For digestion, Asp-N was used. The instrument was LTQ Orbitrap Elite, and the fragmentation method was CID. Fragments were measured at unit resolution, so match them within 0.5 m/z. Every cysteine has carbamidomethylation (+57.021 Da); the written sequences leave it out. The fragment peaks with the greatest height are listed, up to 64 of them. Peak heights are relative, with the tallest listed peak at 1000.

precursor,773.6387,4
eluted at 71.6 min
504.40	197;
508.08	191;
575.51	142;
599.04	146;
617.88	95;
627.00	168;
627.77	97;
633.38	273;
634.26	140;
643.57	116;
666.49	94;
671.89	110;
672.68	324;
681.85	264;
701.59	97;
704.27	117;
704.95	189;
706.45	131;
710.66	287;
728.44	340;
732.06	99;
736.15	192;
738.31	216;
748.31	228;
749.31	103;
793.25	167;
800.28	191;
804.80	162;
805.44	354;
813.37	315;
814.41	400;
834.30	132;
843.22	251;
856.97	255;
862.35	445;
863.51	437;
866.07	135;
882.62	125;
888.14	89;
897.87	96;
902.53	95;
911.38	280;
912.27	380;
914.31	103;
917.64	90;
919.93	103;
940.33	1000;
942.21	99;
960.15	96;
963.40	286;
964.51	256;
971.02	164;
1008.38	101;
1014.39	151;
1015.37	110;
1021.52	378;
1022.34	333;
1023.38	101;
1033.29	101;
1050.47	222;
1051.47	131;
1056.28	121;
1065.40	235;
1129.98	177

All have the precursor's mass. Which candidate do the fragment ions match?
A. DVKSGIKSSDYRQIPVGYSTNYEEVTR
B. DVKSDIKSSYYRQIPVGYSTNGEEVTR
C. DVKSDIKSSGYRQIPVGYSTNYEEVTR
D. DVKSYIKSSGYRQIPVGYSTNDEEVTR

Option: D; peptide: DVKSYIKSSGYRQIPVGYSTNDEEVTR. Match counts for b and y ions: 8 for A, 11 for B, 7 for C and 22 for D.

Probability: 0.99
Labelled peaks:
633.38  y5
634.26  y5 iso1
706.45  b6
748.31  y6
749.31  y6 iso1
813.37  b14++
862.35  y7
940.33  b17++
963.40  y8
1021.52  b18++
1050.47  y9
1051.47  y9 iso1